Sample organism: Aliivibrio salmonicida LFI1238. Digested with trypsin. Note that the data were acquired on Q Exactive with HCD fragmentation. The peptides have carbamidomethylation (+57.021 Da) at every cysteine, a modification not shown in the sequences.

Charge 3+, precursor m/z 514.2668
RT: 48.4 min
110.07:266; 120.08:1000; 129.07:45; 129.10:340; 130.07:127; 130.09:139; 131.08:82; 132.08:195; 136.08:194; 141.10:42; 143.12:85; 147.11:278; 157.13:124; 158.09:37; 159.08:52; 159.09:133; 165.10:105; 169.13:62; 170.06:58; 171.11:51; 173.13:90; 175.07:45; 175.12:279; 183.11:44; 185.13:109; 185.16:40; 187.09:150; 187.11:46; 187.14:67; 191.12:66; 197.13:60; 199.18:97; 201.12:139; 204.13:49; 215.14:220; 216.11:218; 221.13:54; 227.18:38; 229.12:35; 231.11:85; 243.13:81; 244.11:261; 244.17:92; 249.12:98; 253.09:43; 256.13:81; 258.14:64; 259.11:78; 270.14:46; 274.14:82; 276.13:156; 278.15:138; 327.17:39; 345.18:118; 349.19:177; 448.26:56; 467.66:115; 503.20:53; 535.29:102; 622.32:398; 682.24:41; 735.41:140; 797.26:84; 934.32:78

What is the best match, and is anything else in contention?
GWFQSSLISSVAMK (confident, 99%)

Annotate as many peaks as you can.
120.08 (immonium F) | 622.32 (y6) | 129.10 (y1-H2O) | 147.11 (y1) | 244.11 (b2) | 216.11 (a2) | 349.19 (y3) | 735.41 (y7) | 130.09 (y1-NH3) | 278.15 (y2) | 159.09 (immonium W) | 345.18 (SSVA internal) | 535.29 (y5) | 274.14 (SSV internal) | 256.13 (SSV-H2O internal) | 258.14 (SVA internal) | 448.26 (y4)